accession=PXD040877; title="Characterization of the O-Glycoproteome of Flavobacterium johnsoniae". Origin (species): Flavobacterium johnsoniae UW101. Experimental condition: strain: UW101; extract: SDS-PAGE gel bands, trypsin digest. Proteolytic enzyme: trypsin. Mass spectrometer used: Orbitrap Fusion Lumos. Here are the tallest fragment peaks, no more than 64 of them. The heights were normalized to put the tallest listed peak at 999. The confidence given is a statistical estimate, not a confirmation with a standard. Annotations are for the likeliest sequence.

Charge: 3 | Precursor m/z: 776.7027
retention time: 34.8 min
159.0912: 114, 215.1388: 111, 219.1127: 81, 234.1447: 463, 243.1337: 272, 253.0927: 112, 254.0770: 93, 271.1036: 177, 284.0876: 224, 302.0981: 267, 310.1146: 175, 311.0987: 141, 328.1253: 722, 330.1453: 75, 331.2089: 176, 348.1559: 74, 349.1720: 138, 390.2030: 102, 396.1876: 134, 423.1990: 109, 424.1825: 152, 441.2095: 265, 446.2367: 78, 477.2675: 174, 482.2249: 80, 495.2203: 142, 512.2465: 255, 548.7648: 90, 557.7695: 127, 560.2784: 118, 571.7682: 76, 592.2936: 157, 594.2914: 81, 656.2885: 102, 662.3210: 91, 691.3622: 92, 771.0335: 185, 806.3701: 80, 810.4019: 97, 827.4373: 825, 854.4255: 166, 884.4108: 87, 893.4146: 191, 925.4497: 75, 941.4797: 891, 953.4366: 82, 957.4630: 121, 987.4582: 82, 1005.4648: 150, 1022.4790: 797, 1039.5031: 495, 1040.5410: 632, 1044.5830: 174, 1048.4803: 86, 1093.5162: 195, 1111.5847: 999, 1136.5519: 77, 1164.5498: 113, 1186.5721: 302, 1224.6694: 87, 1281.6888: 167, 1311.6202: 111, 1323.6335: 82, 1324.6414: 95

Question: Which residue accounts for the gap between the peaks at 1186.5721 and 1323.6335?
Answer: Delta = 137.0614; match: histidine (H) (residue mass 137.0589).

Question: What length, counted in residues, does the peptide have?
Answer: The peptide is 19 residues long.

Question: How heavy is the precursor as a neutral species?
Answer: 2327.086 Da, found by subtracting 1.00728 from the m/z and multiplying the difference by 3.

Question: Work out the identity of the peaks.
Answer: 159.09 immonium W | 234.14 y2+ | 284.09 b3-H2O+ | 302.10 b3+ | 349.17 y3+ | 477.27 y4+ | 571.77 b9++ | 592.29 y5+ | 662.32 y11++ | 691.36 y6+ | 771.03 parent-NH3+++ | 854.43 y7+ | 884.41 y14-H2O++ | 893.41 y14++ | 957.46 y15++ | 987.46 b8-H2O+ | 1005.46 b8+ | 1022.48 y9-NH3+ | 1039.50 y9+ | 1186.57 y10+ | 1323.63 y11+ | 1324.64 y11+ 13C

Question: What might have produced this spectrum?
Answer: EGDLKEFWHFGQYVDKDSK
Estimated confidence: near certain, 99%
Further peaks fit a co-eluting peptide: IEFAAPDNTIDYGK (2+, m/z 777.38): 243.13 b2+ | 390.20 b3+ | 482.22 y4+ | 810.40 y7+ | 1093.52 y10+ | 1164.55 y11+ | 1311.62 y12+